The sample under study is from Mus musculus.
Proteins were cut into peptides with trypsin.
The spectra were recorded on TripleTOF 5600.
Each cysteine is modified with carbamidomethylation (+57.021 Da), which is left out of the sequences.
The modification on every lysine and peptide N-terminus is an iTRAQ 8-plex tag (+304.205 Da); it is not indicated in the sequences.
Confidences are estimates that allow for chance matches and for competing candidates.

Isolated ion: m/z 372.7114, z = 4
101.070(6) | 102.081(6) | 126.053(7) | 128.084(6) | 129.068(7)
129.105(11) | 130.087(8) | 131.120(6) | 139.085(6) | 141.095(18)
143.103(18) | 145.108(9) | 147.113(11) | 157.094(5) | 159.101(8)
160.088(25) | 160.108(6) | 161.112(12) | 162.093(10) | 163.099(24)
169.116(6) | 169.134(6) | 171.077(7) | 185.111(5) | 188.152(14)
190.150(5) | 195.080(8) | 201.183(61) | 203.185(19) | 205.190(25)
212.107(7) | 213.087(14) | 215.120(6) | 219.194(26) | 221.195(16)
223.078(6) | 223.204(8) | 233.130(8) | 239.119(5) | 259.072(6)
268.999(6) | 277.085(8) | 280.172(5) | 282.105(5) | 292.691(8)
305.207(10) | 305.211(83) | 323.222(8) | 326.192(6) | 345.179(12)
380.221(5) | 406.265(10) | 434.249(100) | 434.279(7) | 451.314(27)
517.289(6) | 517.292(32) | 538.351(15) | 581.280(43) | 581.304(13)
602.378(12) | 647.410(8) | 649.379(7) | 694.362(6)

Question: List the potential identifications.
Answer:
1) EM[Oxidation]LQQSK (0.98)

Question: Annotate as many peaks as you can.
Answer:
Q immonium 101.070
intact tag 305.207
a1+ 406.265
b1+ 434.249
y1-NH3+ 434.279
y1+ 451.314
y2+ 538.351
b2+ 581.280
y3-NH3+ 649.379
b3+ 694.362

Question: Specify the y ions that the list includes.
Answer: y1 and y2.